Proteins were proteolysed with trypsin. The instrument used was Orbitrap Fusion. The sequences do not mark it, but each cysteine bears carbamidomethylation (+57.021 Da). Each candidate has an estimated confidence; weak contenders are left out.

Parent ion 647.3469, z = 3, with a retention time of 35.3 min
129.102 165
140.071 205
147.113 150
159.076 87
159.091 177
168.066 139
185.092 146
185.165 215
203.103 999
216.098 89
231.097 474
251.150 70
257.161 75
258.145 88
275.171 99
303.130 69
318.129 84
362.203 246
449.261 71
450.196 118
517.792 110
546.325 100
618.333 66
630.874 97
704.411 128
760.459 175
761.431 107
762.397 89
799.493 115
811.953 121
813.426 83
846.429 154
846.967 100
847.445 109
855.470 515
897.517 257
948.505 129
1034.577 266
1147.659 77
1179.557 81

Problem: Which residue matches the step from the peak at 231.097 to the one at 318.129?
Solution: gap=87.032; residue=serine (S); residue mass=87.032

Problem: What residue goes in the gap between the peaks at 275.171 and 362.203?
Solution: A residue mass of 87.032, that of serine (S), matches the observed gap of 87.032.

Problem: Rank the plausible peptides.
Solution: TESTNFLLHHLTALSQK
Match confidence: very high, 99%

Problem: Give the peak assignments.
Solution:
- 129.102: y1-H2O
- 147.113: y1
- 203.103: a2
- 216.098: int TN
- 231.097: b2
- 251.150: int LH
- 257.161: y2-H2O
- 258.145: y2-NH3
- 275.171: y2
- 303.130: int STN
- 318.129: b3
- 362.203: y3
- 449.261: y8 2+
- 450.196: int STNF
- 517.792: y9 2+
- 546.325: y5
- 630.874: y11 2+
- 704.411: y12 2+
- 760.459: y7
- 761.431: y13 2+
- 811.953: y14 2+
- 855.470: y15 2+
- 897.517: y8
- 1034.577: y9
- 1147.659: y10

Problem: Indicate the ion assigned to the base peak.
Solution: At m/z 203.103: a2, corresponding to the first 2 residues (TE), charge 1+, minus CO.

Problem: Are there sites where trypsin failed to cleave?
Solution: It has none.

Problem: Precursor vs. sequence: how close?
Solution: Using the theoretical m/z of 647.3461, one obtains an error of +1.3 ppm.

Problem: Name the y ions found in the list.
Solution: y1, y2, y3, y5, y7, y8, y9, y10, y11, y12, y13, y14 and y15.